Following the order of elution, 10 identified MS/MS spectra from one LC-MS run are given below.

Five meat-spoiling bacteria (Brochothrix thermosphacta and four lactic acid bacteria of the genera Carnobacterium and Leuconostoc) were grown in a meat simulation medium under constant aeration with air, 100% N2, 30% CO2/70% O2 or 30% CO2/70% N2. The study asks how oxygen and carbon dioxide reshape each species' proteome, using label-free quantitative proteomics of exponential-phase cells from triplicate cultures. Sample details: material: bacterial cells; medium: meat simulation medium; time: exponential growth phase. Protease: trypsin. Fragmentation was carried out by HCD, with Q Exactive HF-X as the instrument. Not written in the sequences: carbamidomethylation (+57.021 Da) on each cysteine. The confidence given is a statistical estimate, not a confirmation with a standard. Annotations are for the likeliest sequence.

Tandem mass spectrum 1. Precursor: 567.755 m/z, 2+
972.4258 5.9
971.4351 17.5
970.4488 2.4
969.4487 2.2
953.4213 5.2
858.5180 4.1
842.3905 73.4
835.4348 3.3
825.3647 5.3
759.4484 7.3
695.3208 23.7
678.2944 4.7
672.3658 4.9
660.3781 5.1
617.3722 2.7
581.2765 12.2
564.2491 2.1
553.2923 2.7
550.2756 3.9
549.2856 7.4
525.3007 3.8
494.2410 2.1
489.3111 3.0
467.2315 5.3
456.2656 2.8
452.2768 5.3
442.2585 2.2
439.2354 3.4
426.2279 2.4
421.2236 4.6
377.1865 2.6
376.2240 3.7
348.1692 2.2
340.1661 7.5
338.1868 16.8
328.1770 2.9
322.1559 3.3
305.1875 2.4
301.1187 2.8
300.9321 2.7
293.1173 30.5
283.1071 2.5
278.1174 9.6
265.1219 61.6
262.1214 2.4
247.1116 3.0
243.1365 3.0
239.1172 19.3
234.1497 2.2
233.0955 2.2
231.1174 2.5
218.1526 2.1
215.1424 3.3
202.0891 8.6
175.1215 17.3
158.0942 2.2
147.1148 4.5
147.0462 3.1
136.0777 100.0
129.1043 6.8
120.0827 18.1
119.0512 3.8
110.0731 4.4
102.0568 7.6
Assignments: 175.1215 -> y1 +R; 338.1868 -> y2 +Y; 467.2315 -> y3 +E; 581.2765 -> y4 +N; 695.3208 -> y5 +N; 842.3905 -> y6 +F; 971.4351 -> y7 +E; 293.1173 -> b2 +YE; 158.0942 -> y1-NH3; 564.2491 -> y4-NH3; 678.2944 -> y5-NH3; 825.3647 -> y6-NH3; 953.4213 -> y7-H2O; 265.1219 -> a2; 262.1214 -> internal FN; 102.0568 -> imm. E; 120.0827 -> imm. F; 136.0777 -> imm. Y
Candidate: YEFNNEYR - 99%
Molecular formula: C51H67N13O17 | Cleavages seen: 7 of 7 | Species: Carnobacterium divergens | Precursor neutral mass: 1133.495 Da

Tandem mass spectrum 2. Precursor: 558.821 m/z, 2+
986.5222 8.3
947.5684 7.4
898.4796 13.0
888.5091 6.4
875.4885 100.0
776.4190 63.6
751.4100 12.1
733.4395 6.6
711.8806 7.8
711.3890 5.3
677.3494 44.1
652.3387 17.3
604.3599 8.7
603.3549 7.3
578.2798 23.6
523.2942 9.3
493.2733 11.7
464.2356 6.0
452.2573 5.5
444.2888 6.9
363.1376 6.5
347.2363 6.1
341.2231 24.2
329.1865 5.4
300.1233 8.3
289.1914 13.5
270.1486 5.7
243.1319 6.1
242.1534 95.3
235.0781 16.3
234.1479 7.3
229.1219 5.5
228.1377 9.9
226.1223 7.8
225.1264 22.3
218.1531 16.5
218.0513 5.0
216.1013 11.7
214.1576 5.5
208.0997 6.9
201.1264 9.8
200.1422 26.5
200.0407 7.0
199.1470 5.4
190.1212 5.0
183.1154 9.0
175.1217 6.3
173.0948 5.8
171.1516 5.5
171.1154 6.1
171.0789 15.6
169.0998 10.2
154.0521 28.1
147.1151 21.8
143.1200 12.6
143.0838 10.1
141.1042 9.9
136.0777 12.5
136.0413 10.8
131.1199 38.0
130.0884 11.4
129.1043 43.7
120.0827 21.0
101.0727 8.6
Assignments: 175.1217 -> y1 +R; 464.2356 -> y4 +TMG; 578.2798 -> y5 +N; 677.3494 -> y6 +V; 776.4190 -> y7 +V; 875.4885 -> y8 +V; 242.1534 -> b2 +LQ; 341.2231 -> b3 +V; 986.5222 -> y9-NH3; 493.2733 -> y9-H2O 2+; 225.1264 -> b2-NH3; 214.1576 -> a2; 171.1516 -> internal VV-CO; 199.1470 -> internal VV; 200.1422 -> internal QV-CO; 216.1013 -> internal NT; 228.1377 -> internal QV; 101.0727 -> imm. Q
Candidate: LQVVVNTMGR - 99%
Molecular formula: C47H85N15O14S | Cleavages seen: 6 of 9 | Species: Carnobacterium divergens | Precursor neutral mass: 1115.627 Da

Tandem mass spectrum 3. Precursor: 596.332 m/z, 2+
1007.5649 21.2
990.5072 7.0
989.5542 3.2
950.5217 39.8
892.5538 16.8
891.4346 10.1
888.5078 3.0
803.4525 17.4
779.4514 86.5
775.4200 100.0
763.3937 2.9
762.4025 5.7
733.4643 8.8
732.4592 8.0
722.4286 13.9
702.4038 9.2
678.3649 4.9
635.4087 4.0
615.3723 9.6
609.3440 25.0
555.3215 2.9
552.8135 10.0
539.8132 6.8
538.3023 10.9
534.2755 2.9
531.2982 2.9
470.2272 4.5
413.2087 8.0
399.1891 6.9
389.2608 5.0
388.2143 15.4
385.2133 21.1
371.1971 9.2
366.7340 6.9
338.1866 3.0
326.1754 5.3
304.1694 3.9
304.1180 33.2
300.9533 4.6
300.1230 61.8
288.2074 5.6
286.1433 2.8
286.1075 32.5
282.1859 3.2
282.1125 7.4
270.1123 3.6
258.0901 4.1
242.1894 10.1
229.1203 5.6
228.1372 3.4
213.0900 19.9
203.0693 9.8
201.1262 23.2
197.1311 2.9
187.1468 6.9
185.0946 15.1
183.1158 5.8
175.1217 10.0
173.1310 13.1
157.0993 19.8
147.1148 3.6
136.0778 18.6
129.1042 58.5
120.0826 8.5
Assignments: 175.1217 -> y1 +R; 338.1866 -> y2 +Y; 538.3023 -> y4 +TV; 609.3440 -> y5 +A; 722.4286 -> y6 +L; 779.4514 -> y7 +G; 1007.5649 -> y9 +DI; 552.8135 -> y10 2+ +P; 185.0946 -> b2 +SP; 300.1230 -> b3 +D; 413.2087 -> b4 +I; 470.2272 -> b5 +G; 989.5542 -> y9-H2O; 282.1125 -> b3-H2O; 157.0993 -> a2; 385.2133 -> a4; 286.1433 -> internal DIG; 326.1754 -> internal PDI; 136.0778 -> imm. Y
Candidate: SPDIGLATVYR - 99%
Molecular formula: C53H86N14O17 | Cleavages seen: 9 of 10 | Precursor neutral mass: 1190.649 Da
Looks chimeric with: SDTIPFNEIR, 2+, precursor 596.31. Ions: 203.0693 -> b2; 288.2074 -> y2; 304.1180 -> b3; 531.2982 -> y4; 678.3649 -> y5; 775.4200 -> y6; 888.5078 -> y7

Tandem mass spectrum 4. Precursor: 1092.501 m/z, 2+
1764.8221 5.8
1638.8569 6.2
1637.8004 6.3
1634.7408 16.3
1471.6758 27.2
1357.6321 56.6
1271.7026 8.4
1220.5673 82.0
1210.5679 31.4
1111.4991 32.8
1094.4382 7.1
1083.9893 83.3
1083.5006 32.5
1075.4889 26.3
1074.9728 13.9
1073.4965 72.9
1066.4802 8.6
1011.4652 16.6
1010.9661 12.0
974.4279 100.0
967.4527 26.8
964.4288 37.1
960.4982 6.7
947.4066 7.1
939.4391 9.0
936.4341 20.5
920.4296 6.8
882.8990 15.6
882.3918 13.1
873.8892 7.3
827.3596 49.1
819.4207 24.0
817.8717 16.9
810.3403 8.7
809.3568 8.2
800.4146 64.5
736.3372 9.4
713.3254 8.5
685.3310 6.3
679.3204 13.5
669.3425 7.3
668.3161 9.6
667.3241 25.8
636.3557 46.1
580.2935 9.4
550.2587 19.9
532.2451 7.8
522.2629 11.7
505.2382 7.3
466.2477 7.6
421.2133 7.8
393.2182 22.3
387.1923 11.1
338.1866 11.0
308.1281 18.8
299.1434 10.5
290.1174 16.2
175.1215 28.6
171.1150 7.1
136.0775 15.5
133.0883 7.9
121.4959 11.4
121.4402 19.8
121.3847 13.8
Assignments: 175.1215 -> y1 +R; 338.1866 -> y2 +Y; 466.2477 -> y3 +Q; 580.2935 -> y4 +N; 667.3241 -> y5 +S; 974.4279 -> y7 +FC; 1073.4965 -> y8 +V; 1220.5673 -> y9 +F; 1471.6758 -> y11 +NH; 736.3372 -> y11 2+; 1634.7408 -> y12 +Y; 817.8717 -> y12 2+; 882.3918 -> y13 2+ +E; 967.4527 -> y15 2+ +GL; 1010.9661 -> y16 2+ +S; 308.1281 -> b3 +YSG; 421.2133 -> b4 +L; 550.2587 -> b5 +E; 713.3254 -> b6 +Y; 964.4288 -> b8 +NH; 1111.4991 -> b9 +F; 1210.5679 -> b10 +V; 1357.6321 -> b11 +F; 679.3204 -> b11 2+; 873.8892 -> y13-NH3 2+; 290.1174 -> b3-H2O; 532.2451 -> b5-H2O; 809.3568 -> b7-H2O; 810.3403 -> b7-NH3; 947.4066 -> b8-NH3; 393.2182 -> a4; 522.2629 -> a5; 685.3310 -> a6; 936.4341 -> a8; 1083.5006 -> precursor-H2O 2+; 1083.9893 -> precursor-NH3 2+; 171.1150 -> internal GL; 387.1923 -> internal SGLE; 136.0775 -> imm. Y; 882.8990 -> y13 2+ isotope; 1011.4652 -> y16 2+ isotope
Candidate: YSGLEYNHFVFCSNQYR - 99%
Molecular formula: C99H134N26O29S | Cleavages seen: 15 of 16 | Precursor neutral mass: 2182.987 Da

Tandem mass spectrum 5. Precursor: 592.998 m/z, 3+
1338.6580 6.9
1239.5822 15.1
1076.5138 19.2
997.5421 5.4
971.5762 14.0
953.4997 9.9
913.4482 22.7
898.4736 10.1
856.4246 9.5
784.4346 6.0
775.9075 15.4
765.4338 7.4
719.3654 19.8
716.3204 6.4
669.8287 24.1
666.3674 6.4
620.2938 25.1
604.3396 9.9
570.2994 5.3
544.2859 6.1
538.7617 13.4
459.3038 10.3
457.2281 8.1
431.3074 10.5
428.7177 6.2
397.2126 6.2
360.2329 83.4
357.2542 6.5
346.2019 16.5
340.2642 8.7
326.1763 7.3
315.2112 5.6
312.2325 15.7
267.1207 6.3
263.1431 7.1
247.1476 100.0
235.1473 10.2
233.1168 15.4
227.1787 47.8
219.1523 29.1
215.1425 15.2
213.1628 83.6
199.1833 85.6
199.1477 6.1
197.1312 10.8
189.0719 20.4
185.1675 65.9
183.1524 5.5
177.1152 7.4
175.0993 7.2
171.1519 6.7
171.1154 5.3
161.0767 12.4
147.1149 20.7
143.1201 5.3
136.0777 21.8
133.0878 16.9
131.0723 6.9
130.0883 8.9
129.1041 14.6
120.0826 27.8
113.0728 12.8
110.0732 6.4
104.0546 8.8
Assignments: 147.1149 -> y1 +K; 604.3396 -> y6; 719.3654 -> y7 +D; 856.4246 -> y8 +H; 428.7177 -> y8 2+; 913.4482 -> y9 +G; 457.2281 -> y9 2+; 1076.5138 -> y10 +Y; 538.7617 -> y10 2+; 1239.5822 -> y11 +Y; 620.2938 -> y11 2+; 1338.6580 -> y12 +V; 669.8287 -> y12 2+; 775.9075 -> y14 2+ +LV; 227.1787 -> b2 +LI; 340.2642 -> b3 +L; 129.1041 -> y1-H2O; 130.0883 -> y1-NH3; 199.1833 -> a2; 312.2325 -> internal LVV; 110.0732 -> imm. H; 136.0777 -> imm. Y
Candidate: LILVVYYGHDGGLTEK - 99%
Molecular formula: C83H129N19O24 | Cleavages seen: 10 of 15 | Precursor neutral mass: 1775.972 Da

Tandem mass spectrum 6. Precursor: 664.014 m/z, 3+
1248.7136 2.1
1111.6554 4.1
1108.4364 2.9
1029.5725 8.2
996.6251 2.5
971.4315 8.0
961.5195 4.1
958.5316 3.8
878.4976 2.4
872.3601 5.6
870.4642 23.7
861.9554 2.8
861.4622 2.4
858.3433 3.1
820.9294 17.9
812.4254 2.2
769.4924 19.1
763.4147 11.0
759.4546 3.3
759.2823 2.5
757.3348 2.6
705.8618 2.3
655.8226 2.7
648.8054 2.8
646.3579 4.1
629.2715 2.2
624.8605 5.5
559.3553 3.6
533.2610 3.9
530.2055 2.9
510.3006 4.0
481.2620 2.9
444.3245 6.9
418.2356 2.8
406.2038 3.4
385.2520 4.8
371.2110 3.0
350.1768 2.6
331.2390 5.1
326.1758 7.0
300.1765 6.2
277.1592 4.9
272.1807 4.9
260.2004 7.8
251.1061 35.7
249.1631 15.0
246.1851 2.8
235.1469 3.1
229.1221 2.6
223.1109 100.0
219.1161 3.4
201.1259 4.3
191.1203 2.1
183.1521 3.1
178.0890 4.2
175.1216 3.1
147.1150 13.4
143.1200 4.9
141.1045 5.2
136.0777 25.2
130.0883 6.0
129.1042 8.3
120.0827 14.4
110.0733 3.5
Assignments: 147.1150 -> y1 +K; 260.2004 -> y2 +I; 331.2390 -> y3 +A; 444.3245 -> y4 +L; 559.3553 -> y5 +D; 769.4924 -> y7 +PI; 385.2520 -> y7 2+; 996.6251 -> y9 +NI; 1111.6554 -> y10 +D; 1248.7136 -> y11 +H; 624.8605 -> y11 2+; 763.4147 -> y14 2+ +GGY; 820.9294 -> y15 2+ +D; 870.4642 -> y16 2+ +V; 251.1061 -> b2 +SY; 350.1768 -> b3 +V; 129.1042 -> y1-H2O; 130.0883 -> y1-NH3; 861.4622 -> y16-H2O 2+; 861.9554 -> y16-NH3 2+; 223.1109 -> a2; 201.1259 -> internal ID-CO; 229.1221 -> internal ID; 326.1758 -> internal PID; 510.3006 -> internal PIDLA; 530.2055 -> internal YHDN; 110.0733 -> imm. H; 136.0777 -> imm. Y
Candidate: SYVDGGYHDNIPIDLAIK - 99%
Molecular formula: C90H136N22O29 | Cleavages seen: 12 of 17 | Precursor neutral mass: 1989.020 Da

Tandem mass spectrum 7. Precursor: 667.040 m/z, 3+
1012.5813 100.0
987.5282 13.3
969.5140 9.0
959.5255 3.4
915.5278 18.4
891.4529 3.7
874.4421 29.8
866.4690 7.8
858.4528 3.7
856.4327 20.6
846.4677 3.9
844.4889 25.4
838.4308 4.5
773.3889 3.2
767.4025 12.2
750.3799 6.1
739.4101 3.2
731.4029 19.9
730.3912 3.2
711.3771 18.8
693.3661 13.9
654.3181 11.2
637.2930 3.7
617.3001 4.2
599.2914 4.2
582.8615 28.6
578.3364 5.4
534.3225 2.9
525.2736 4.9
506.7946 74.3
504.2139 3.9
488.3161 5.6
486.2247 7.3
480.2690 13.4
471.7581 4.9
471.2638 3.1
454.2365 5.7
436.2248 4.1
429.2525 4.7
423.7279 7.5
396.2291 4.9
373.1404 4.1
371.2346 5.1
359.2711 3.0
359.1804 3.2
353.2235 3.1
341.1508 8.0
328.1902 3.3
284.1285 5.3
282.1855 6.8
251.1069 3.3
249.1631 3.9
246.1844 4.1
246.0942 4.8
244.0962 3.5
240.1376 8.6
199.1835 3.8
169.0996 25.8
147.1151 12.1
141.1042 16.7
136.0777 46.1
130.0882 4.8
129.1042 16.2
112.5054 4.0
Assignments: 147.1151 -> y1 +K; 246.1844 -> y2 +V; 359.2711 -> y3 +L; 488.3161 -> y4 +E; 731.4029 -> y6 +NE; 844.4889 -> y7 +L; 915.5278 -> y8 +A; 1012.5813 -> y9 +P; 506.7946 -> y9 2+; 371.2346 -> b3 +EKI; 711.3771 -> b7; 874.4421 -> b8 +Y; 987.5282 -> b9 +I; 129.1042 -> y1-H2O; 130.0882 -> y1-NH3; 240.1376 -> b2-H2O; 353.2235 -> b3-H2O; 578.3364 -> b6-H2O; 693.3661 -> b7-H2O; 856.4327 -> b8-H2O; 969.5140 -> b9-H2O; 141.1042 -> internal PA-CO; 169.0996 -> internal PA; 244.0962 -> internal NE; 282.1855 -> internal IPA; 284.1285 -> internal PAD; 341.1508 -> internal GPAD; 373.1404 -> internal NEE; 396.2291 -> internal PALN; 486.2247 -> internal LNEE; 525.2736 -> internal PALNE; 654.3181 -> internal PALNEE; 136.0777 -> imm. Y
Candidate: EKIGPADYIPALNEELVK - 99%
Molecular formula: C91H147N21O29 | Cleavages seen: 11 of 17 | Precursor neutral mass: 1998.098 Da

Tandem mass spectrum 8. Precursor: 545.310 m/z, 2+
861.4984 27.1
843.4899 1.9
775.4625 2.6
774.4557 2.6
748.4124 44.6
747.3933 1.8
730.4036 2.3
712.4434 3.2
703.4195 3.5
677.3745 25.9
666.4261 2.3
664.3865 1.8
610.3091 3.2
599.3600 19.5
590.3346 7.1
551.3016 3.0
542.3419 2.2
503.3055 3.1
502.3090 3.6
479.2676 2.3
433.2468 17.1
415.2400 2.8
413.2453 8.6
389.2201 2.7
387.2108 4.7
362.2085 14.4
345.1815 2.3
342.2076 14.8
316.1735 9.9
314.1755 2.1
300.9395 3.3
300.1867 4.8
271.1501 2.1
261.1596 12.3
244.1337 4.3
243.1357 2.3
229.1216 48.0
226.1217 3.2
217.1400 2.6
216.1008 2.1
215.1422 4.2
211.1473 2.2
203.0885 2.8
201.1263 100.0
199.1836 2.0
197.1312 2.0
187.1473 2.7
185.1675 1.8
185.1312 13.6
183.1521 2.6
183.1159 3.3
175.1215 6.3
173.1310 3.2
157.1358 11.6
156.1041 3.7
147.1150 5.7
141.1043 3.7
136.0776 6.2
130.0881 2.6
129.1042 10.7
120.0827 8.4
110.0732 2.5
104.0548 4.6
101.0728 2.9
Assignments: 147.1150 -> y1 +K; 261.1596 -> y2 +N; 362.2085 -> y3 +T; 433.2468 -> y4 +A; 677.3745 -> y6 +ML; 748.4124 -> y7 +A; 861.4984 -> y8 +I; 229.1216 -> b2 +DI; 342.2076 -> b3 +I; 413.2453 -> b4 +A; 129.1042 -> y1-H2O; 130.0881 -> y1-NH3; 244.1337 -> y2-NH3; 345.1815 -> y3-NH3; 415.2400 -> y4-H2O; 730.4036 -> y7-H2O; 843.4899 -> y8-H2O; 201.1263 -> a2; 157.1358 -> internal IA-CO; 185.1312 -> internal IA; 203.0885 -> internal AM; 216.1008 -> internal TN; 316.1735 -> internal IAM; 387.2108 -> internal AMLA; 104.0548 -> imm. M
Candidate: DIIAMLATNK - 99%
Molecular formula: C47H84N12O15S | Cleavages seen: 7 of 9 | Species: Carnobacterium divergens | Precursor neutral mass: 1088.605 Da

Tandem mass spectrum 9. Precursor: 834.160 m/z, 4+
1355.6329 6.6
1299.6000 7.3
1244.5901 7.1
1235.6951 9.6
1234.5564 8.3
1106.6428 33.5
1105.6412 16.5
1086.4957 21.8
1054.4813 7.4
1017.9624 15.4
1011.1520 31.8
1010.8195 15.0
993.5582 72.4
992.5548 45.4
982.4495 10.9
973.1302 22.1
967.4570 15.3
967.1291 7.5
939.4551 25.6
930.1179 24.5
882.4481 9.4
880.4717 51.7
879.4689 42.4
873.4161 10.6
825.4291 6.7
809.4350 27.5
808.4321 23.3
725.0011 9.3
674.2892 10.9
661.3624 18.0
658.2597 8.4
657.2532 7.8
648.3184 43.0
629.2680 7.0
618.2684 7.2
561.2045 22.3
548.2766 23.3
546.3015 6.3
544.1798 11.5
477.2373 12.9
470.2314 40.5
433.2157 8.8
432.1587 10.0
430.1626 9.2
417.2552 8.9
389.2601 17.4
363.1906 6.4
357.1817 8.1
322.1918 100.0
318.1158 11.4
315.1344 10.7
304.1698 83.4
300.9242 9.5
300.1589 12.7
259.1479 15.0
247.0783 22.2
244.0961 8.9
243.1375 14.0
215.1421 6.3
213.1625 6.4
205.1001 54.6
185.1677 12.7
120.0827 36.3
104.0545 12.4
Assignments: 322.1918 -> y2 +FR; 648.3184 -> y6; 939.4551 -> y9 +GPH; 470.2314 -> y9 2+; 1054.4813 -> y10 +D; 982.4495 -> y18 2+; 1017.9624 -> y19 2+ +A; 1086.4957 -> y20 2+ +H; 873.4161 -> y24 3+; 930.1179 -> y26 3+ +GL; 973.1302 -> y27 3+ +E; 1010.8195 -> y28 3+ +I; 205.1001 -> b2 +FG; 304.1698 -> b3 +V; 417.2552 -> b4 +I; 546.3015 -> b5 +E; 389.2601 -> a4; 300.1589 -> internal IEG; 104.0545 -> imm. M; 120.0827 -> imm. F; 1011.1520 -> y28 3+ isotope
Candidate: FGVIEGLMTTIHAYTGDQMTLDGPHPGGDFR - 90%
Molecular formula: C147H221N39O46S2 | Cleavages seen: 12 of 30 | Species: Carnobacterium divergens | Precursor neutral mass: 3332.611 Da
Looks chimeric with: MDANEIIAFIANSEK, 2+, precursor 833.42. Ions: 247.0783 -> b2; 318.1158 -> b3; 363.1906 -> y3; 432.1587 -> b4; 477.2373 -> y4; 548.2766 -> y5; 561.2045 -> b5; 661.3624 -> y6; 674.2892 -> b6; 808.4321 -> y7; 879.4689 -> y8; 992.5548 -> y9; 1105.6412 -> y10

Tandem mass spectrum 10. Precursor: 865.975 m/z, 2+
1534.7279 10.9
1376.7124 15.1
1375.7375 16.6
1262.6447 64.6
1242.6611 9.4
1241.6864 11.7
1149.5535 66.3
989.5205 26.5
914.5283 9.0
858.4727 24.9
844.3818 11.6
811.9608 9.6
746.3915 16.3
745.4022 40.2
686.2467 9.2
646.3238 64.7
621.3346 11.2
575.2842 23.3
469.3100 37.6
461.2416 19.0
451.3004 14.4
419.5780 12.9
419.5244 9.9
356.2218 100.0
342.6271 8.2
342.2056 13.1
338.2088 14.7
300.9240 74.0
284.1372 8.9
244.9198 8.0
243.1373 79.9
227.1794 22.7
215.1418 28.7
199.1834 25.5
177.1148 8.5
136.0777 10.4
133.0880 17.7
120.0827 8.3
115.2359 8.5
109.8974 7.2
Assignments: 461.2416 -> y4; 575.2842 -> y5 +N; 646.3238 -> y6 +A; 858.4727 -> y8 +LV; 989.5205 -> y9 +M; 1149.5535 -> y10 +C; 1262.6447 -> y11 +L; 1375.7375 -> y12 +I; 243.1373 -> b2 +EL; 356.2218 -> b3 +L; 469.3100 -> b4 +I; 338.2088 -> b3-H2O; 451.3004 -> b4-H2O; 215.1418 -> a2; 199.1834 -> internal LL-CO; 227.1794 -> internal LL
Candidate: ELLILCMLVANGQEK - 99%
Molecular formula: C75H131N19O23S2 | Cleavages seen: 9 of 14 | Precursor neutral mass: 1729.935 Da